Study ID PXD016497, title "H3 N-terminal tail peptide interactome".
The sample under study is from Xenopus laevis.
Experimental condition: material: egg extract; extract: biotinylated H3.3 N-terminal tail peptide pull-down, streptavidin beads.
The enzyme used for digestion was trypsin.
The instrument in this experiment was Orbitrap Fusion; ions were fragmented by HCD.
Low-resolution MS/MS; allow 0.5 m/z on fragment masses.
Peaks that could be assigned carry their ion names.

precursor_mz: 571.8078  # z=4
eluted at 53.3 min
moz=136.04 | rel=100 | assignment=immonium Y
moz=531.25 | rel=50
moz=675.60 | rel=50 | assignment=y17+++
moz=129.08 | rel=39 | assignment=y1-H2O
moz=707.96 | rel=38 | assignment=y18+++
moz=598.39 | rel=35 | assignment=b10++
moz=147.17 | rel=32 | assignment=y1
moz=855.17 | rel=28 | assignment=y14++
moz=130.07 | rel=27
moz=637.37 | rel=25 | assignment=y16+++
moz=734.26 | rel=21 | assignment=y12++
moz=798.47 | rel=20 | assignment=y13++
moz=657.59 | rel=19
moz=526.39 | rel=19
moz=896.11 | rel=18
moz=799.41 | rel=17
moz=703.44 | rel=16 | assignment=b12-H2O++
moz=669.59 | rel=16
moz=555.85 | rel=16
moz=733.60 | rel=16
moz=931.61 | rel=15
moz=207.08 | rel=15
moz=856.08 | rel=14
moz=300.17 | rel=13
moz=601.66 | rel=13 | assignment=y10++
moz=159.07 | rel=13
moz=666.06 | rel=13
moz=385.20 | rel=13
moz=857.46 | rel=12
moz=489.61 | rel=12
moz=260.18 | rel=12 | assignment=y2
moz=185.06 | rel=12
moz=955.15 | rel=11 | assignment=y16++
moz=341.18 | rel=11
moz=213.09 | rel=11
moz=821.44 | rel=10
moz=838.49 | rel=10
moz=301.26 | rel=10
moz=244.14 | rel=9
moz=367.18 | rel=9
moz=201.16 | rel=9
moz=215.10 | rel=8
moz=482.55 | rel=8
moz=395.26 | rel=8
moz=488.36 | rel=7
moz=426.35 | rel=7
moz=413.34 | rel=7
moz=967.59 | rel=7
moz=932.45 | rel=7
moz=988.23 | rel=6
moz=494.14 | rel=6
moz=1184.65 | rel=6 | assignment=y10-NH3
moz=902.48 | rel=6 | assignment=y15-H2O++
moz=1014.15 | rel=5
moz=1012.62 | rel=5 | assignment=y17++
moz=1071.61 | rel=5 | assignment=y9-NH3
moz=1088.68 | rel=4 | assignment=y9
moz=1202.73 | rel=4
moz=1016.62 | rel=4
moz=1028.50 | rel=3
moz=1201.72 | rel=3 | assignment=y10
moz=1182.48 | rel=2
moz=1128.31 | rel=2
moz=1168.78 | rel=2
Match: YPDSILEHQIQVRPYNALK
Estimated probability: 99%
Also possible: nothing close
Chemical formula: C104H162N28O30
Calculated mass: 2283.2012 Da
Mass error: +0.4 ppm
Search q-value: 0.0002
Observed mass: 2283.202 Da
Residues the ladder does not order: S4-I5, H8-Q9, Q11-A17